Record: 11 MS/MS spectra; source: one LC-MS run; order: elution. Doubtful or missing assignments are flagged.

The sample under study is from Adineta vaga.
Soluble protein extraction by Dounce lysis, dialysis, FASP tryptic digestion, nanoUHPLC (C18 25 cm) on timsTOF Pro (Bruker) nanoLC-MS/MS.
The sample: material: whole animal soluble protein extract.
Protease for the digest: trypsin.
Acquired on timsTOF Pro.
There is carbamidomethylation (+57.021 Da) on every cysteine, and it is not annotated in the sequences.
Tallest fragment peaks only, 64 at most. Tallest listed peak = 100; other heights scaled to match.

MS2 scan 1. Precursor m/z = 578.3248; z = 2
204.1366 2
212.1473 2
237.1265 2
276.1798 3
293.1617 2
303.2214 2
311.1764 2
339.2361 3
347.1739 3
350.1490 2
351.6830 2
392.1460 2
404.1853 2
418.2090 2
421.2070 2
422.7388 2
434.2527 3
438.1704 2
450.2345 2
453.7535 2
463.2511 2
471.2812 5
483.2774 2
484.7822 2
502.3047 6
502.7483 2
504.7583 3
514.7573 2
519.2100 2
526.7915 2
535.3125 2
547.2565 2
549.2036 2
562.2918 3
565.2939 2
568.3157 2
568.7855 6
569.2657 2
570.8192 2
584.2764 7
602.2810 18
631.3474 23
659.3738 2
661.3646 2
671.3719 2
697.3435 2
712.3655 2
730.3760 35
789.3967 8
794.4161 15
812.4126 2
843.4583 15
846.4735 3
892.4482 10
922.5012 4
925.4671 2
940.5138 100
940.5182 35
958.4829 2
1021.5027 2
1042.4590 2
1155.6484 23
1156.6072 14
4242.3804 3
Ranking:
1) SKPIKYEYK, 98%
Modified residues: none; Elemental formula: C55H86N12O15; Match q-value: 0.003; Precursor neutral mass: 1154.635 Da
Matched peaks: y_4 = 602.2810; y_5 = 730.3760; y_6 = 843.4583; y_7 = 940.5138; b_7 = 846.4735; y_3-H2O = 421.2070; y_4-H2O = 584.2764; y_5-H2O = 712.3655; y_7-H2O = 922.5012; int. KPI = 339.2361; int. PIKY = 502.3047; int. PIKYE = 631.3474

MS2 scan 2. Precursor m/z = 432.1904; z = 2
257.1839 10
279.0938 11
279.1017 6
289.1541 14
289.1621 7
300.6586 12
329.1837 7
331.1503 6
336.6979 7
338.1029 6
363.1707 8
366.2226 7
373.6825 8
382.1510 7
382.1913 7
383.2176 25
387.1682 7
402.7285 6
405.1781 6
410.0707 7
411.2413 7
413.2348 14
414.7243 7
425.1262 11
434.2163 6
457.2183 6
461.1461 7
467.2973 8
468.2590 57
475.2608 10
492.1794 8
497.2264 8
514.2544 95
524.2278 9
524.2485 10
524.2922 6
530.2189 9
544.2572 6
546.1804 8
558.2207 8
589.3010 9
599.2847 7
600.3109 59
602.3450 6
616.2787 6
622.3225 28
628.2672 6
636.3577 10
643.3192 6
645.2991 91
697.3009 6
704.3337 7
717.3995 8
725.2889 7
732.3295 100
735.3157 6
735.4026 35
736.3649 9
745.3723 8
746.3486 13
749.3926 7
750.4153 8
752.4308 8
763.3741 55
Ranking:
1) MSMMAHR, 70%
Precursor neutral mass: 862.366 Da
Matched peaks: y_3 = 383.2176; y_4 = 514.2544; y_5 = 645.2991; y_6 = 732.3295; y_4-NH3 = 497.2264; y_5-NH3 = 628.2672

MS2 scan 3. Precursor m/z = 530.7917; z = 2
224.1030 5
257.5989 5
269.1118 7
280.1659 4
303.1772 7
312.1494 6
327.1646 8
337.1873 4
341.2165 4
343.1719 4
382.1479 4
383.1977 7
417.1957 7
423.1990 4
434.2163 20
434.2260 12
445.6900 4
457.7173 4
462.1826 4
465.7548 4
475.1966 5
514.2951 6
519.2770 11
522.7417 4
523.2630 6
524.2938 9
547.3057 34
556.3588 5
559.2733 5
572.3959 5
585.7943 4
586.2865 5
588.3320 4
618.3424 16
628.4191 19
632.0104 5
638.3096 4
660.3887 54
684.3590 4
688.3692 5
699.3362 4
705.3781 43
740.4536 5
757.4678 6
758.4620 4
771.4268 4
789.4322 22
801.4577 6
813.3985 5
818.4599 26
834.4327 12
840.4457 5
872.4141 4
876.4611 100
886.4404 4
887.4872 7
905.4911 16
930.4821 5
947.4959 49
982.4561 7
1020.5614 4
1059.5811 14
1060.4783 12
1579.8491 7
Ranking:
1) LASEILMQR, 90%
Modified residues: none; Elemental formula: C45H81N13O14S; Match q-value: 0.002; Precursor neutral mass: 1059.569 Da
Matched peaks: y_2 = 303.1772; y_3 = 434.2163; y_4 = 547.3057; y_5 = 660.3887; y_6 = 789.4322; y_7 = 876.4611; y_8 = 947.4959; b_5 = 514.2951; y_3-NH3 = 417.1957; y_6-H2O = 771.4268; y_8-NH3 = 930.4821; b_4-H2O = 383.1977

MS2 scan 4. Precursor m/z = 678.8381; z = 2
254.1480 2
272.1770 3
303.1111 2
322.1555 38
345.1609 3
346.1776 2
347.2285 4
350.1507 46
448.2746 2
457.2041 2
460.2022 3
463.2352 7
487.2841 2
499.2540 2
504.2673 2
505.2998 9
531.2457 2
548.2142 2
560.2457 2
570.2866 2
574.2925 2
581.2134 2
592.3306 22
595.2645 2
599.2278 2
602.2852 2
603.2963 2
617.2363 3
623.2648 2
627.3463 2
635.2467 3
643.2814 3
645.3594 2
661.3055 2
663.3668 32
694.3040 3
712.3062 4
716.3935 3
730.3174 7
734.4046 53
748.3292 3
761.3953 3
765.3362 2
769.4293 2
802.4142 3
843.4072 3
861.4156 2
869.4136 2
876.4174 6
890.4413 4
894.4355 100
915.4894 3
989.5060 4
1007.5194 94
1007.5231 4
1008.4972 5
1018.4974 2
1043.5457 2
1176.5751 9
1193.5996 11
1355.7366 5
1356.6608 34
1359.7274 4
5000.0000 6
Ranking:
1) YWLCAASGTSIK, 99%
Modified residues: only the fixed ones; Elemental formula: C61H93N15O18S; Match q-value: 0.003; Precursor neutral mass: 1355.662 Da
Matched peaks: y_3 = 347.2285; y_4 = 448.2746; y_5 = 505.2998; y_6 = 592.3306; y_7 = 663.3668; y_8 = 734.4046; y_9 = 894.4355; y_10 = 1007.5194; y_10^2 = 504.2673; y_11 = 1193.5996; b_2 = 350.1507; b_3 = 463.2352; b_4 = 623.2648; b_5 = 694.3040; b_6 = 765.3362; y_5-H2O = 487.2841; y_7-H2O = 645.3594; y_8-H2O = 716.3935; y_9-H2O = 876.4174; y_10-H2O = 989.5060; y_11-NH3 = 1176.5751; a_2 = 322.1555; precursor = 1356.6608; int. CAA = 303.1111; int. LCA = 345.1609; int. WLC = 460.2022

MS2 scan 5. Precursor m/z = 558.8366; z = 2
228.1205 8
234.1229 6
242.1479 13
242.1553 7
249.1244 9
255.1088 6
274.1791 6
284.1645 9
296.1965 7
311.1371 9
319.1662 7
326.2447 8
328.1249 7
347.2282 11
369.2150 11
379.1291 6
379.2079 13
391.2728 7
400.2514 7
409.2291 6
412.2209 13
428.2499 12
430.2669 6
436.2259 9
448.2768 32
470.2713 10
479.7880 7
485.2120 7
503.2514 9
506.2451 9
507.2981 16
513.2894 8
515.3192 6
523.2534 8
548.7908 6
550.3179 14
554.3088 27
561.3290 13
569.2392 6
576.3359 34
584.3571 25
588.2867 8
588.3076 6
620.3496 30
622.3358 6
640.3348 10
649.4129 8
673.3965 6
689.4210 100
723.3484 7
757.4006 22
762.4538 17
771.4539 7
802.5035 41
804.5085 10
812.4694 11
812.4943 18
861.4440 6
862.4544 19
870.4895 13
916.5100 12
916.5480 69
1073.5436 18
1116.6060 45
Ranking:
1) SLNIIQTSLK, 99%
Modified residues: none; Elemental formula: C49H89N13O16; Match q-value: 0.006; Precursor neutral mass: 1115.659 Da
Matched peaks: y_3 = 347.2282; y_4 = 448.2768; y_5 = 576.3359; y_6 = 689.4210; y_7 = 802.5035; y_8 = 916.5480; y_9^2 = 515.3192; b_4 = 428.2499; y_4-H2O = 430.2669; precursor-NH3^2 = 550.3179

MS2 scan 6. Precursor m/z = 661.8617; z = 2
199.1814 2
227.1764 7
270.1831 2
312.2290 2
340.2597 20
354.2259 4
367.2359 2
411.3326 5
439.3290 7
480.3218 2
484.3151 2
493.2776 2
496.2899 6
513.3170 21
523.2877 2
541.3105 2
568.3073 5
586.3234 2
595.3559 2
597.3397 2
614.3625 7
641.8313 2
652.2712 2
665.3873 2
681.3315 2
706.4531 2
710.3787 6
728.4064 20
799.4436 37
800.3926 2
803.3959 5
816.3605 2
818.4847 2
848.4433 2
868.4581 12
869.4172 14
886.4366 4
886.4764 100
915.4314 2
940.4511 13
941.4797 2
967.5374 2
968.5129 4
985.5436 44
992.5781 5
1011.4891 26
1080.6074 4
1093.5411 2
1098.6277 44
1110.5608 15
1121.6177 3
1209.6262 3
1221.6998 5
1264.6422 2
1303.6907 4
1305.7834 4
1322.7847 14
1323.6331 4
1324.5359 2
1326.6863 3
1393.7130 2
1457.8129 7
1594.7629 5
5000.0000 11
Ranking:
1) IVVAAANDQFFK, 90%
Modified residues: none; Elemental formula: C62H95N15O17; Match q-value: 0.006; Precursor neutral mass: 1321.709 Da
Matched peaks: y_7 = 869.4172; y_8 = 940.4511; y_9 = 1011.4891; y_10 = 1110.5608; y_11 = 1209.6262; b_3 = 312.2290; y_10-NH3 = 1093.5411

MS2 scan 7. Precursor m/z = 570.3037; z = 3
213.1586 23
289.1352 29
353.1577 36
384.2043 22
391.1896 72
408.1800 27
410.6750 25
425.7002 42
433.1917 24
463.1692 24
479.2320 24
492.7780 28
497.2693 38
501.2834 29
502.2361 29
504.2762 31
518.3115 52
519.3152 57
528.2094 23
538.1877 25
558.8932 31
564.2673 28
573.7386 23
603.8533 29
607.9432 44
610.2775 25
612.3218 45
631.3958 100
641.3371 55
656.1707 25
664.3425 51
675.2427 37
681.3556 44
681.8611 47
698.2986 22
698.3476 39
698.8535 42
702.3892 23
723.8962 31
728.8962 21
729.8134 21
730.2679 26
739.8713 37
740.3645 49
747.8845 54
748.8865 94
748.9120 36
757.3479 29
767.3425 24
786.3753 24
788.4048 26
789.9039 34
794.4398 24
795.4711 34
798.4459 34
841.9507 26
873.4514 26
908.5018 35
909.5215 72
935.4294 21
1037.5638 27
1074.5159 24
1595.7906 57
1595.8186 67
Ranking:
1) LTVDDKENYILVMR, 95%
Modified residues: none; Elemental formula: C75H125N19O24S; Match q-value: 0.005; Precursor neutral mass: 1707.889 Da
Matched peaks: y_4 = 518.3115; y_5 = 631.3958; y_7 = 908.5018; y_11^2 = 698.3476; y_12^2 = 747.8845; y_13 = 1595.8186; y_2-NH3 = 289.1352; y_4-NH3 = 501.2834; y_11^2 iso1 = 698.8535

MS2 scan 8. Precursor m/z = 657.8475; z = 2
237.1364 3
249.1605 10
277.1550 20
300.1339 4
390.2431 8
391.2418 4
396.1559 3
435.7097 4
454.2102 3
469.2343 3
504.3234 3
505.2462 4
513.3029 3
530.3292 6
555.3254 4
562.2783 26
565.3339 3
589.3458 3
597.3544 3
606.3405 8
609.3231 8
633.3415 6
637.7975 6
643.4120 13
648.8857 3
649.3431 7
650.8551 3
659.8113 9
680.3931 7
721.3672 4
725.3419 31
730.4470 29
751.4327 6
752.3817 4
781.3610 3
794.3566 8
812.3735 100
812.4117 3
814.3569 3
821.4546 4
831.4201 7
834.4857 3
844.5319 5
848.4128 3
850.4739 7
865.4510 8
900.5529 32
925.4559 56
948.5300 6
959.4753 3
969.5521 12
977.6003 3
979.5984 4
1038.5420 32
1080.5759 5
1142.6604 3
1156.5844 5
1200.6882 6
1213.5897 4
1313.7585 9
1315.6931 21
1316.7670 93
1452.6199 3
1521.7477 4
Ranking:
1) YLILSYGGCLR, 98%
Modified residues: only the fixed ones; Elemental formula: C60H95N15O16S; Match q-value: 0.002; Precursor neutral mass: 1313.680 Da
Matched peaks: y_5 = 562.2783; y_6 = 725.3419; y_7 = 812.3735; y_8 = 925.4559; y_9 = 1038.5420; b_2 = 277.1550; b_3 = 390.2431; y_7-H2O = 794.3566; a_2 = 249.1605

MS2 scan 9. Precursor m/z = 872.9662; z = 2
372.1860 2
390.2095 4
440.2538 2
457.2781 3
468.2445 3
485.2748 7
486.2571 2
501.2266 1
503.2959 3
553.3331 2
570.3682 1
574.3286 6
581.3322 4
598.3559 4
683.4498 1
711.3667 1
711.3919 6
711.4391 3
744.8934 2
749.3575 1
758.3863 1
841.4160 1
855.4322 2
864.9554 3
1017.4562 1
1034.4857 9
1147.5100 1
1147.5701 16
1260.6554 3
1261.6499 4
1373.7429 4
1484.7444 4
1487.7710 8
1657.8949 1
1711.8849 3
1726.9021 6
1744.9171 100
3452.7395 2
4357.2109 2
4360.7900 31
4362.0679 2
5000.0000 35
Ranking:
1) SGLNLLLCYHALSQR, 99%
Modified residues: only the fixed ones; Elemental formula: C76H125N23O22S; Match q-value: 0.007; Precursor neutral mass: 1743.918 Da
Matched peaks: y_3 = 390.2095; y_4 = 503.2959; y_5 = 574.3286; y_6 = 711.3919; y_8 = 1034.4857; y_9 = 1147.5701; y_10 = 1260.6554; y_11 = 1373.7429; y_12 = 1487.7710; y_14 = 1657.8949; b_4 = 372.1860; b_5 = 485.2748; b_6 = 598.3559; b_7 = 711.4391; y_8-NH3 = 1017.4562; b_5-NH3 = 468.2445; b_6-NH3 = 581.3322; a_5 = 457.2781; a_7 = 683.4498; precursor = 1744.9171; y_10 iso1 = 1261.6499

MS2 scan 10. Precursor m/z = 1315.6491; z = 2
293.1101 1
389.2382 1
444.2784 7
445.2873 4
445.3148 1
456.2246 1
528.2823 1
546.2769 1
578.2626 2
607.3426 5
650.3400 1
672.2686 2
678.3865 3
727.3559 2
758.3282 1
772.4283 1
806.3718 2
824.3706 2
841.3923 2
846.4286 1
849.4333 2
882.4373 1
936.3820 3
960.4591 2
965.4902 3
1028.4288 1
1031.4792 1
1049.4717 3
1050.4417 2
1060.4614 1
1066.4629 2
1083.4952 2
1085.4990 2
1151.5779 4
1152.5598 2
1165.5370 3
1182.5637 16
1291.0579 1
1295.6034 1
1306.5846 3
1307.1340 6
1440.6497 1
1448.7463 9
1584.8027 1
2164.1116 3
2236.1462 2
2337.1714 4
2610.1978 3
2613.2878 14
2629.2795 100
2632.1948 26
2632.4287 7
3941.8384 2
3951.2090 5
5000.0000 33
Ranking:
1) MYTAFLNNQVPTIWSDAAYPSLK, 90%
Modified residues: none; Elemental formula: C122H180N28O35S; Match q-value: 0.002; Precursor neutral mass: 2629.284 Da
Matched peaks: y_4 = 444.2784; y_5 = 607.3426; y_6 = 678.3865; y_13 = 1448.7463; y_19 = 2164.1116; b_6 = 727.3559; b_7 = 841.3923; b_9 = 1083.4952; b_10 = 1182.5637; b_7-NH3 = 824.3706; b_9-NH3 = 1066.4629; b_10-NH3 = 1165.5370; precursor-NH3^2 = 1307.1340; int. NNQV = 456.2246

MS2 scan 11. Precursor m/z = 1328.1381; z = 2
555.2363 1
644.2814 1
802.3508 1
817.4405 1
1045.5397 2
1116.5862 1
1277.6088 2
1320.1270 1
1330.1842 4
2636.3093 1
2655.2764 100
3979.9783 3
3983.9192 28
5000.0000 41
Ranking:
1) GPSYTVDTACSSSLLALDCALNALR, 60%
Precursor neutral mass: 2654.262 Da
Matched peaks: y_7 = 817.4405; y_9 = 1045.5397; y_10 = 1116.5862; precursor = 2655.2764